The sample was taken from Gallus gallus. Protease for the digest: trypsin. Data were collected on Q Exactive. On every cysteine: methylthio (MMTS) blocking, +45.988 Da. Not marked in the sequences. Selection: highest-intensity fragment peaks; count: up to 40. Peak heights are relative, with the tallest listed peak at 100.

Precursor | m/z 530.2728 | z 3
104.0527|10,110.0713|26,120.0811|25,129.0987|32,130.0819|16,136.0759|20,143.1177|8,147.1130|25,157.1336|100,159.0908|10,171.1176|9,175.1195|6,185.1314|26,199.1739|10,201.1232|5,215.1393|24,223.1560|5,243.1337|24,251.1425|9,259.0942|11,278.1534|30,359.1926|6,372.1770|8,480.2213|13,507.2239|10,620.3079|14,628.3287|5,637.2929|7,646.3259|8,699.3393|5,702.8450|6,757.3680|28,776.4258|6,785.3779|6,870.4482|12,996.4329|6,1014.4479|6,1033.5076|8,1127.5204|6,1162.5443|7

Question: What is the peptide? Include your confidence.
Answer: AIIEEYLHINDMK
Est. probability: 99%

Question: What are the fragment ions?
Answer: 147.1130: y1+; 278.1534: y2+; 507.2239: y4+; 620.3079: y5+; 757.3680: y6+; 870.4482: y7+; 1033.5076: y8+; 702.8450: y11++; 185.1314: b2+; 637.2929: y10-H2O++; 157.1336: a2+; 215.1393: internal IE-CO; 243.1337: internal IE; 259.0942: internal EE; 372.1770: internal IEE; 480.2213: internal HIND; 104.0527: immonium M; 110.0713: immonium H; 136.0759: immonium Y

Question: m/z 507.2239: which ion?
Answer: The peak at m/z 507.2239 is assigned to y4+, which represents the last 4 residues (NDMK), charge 1+.

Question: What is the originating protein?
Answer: Eukaryotic translation initiation factor 4 gamma 1 (EIF4G1, A0A8V0Z8Y0), residues 1296 to 1308.

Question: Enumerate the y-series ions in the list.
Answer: y1, y2, y4, y5, y6, y7, y8 and y11.

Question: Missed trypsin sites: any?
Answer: Missed sites: 0.